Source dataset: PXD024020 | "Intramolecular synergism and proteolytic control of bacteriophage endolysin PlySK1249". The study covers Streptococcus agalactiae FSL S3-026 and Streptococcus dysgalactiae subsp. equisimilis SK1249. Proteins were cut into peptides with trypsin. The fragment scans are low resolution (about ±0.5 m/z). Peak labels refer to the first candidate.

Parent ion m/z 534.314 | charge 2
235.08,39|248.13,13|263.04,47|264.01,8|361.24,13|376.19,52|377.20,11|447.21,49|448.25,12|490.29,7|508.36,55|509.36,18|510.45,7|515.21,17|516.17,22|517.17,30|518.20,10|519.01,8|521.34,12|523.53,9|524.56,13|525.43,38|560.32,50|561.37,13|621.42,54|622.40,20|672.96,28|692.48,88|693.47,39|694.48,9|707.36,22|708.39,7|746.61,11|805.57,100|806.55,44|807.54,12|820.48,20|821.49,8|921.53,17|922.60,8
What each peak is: a2 235.08, y2 248.13, b2 263.04, y3 361.24, b3 376.19, b3 M+1 377.20, b4 447.21, b4 M+1 448.25, y4-18 490.29, y4 508.36, y4 M+1 509.36, precursor-18^2 525.43, b5 560.32, b5 M+1 561.37, y5 621.42, y5 M+1 622.40, y6 692.48, y6 M+1 693.47, b6 707.36, b6 M+1 708.39, y7 805.57, y7 M+1 806.55, b7 820.48, b7 M+1 821.49, b8 921.53, b8 M+1 922.60
Peptide: DFLALFITK
Assignment confidence: 99%
Modifications: none; Elemental formula: C53H82N10O13; Explained intensity: 81%; Bonds covered: 7 of 8; Neutral mass: 1066.613 Da